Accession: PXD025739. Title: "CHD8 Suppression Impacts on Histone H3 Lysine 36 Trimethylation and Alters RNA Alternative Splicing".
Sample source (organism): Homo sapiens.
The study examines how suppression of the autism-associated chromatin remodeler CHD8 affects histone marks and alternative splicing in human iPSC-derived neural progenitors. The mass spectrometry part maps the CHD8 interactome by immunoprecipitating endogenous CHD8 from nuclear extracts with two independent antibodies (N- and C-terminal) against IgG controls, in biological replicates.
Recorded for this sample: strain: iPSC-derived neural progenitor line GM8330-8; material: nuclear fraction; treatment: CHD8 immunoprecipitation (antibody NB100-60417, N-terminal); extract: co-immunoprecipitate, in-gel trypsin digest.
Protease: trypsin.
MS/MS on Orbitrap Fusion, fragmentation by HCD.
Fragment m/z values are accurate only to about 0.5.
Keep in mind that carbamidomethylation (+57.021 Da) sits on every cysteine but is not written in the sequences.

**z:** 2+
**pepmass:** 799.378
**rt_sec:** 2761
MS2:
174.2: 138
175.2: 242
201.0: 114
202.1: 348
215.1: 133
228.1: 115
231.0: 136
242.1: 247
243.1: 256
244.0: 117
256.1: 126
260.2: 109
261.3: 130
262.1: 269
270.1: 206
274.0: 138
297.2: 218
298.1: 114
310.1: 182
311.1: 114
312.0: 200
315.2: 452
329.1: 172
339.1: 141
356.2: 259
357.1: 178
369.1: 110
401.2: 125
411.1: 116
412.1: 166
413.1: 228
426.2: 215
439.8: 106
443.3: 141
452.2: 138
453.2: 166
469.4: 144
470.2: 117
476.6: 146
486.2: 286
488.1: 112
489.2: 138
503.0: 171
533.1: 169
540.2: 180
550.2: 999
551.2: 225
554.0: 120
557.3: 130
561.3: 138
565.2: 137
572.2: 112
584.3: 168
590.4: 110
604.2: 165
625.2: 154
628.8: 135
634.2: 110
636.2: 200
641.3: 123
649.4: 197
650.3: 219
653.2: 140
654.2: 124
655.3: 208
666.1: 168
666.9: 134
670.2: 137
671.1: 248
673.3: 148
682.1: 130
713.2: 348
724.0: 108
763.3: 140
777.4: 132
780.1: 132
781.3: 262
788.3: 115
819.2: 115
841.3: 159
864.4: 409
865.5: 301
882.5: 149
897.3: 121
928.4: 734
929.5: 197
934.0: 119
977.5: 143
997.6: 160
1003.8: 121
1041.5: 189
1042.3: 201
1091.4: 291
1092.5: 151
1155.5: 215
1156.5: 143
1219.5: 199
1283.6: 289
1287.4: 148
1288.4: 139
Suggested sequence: NSLQNLSQYPMM(+15.99)R, probability 0.55; else NSLQNLSQYPM(+15.99)MR, probability 0.40
Organism: Homo sapiens
Observed mass: 1596.741 Da
Peak identities (best match):
y1+	175.2
y3+	453.2
y4+	550.2
y5+	713.2
y6+	841.3
y7+	928.4
y8+	1041.5
y9+	1155.5
y10+	1283.6
b2+	202.1
b3+	315.2
b4+	443.3
b5+	557.3
b3-H2O+	297.2
b4-NH3+	426.2
b5-NH3+	540.2
a2+	174.2
y4+ isotope	551.2
y7+ isotope	929.5
y9+ isotope	1156.5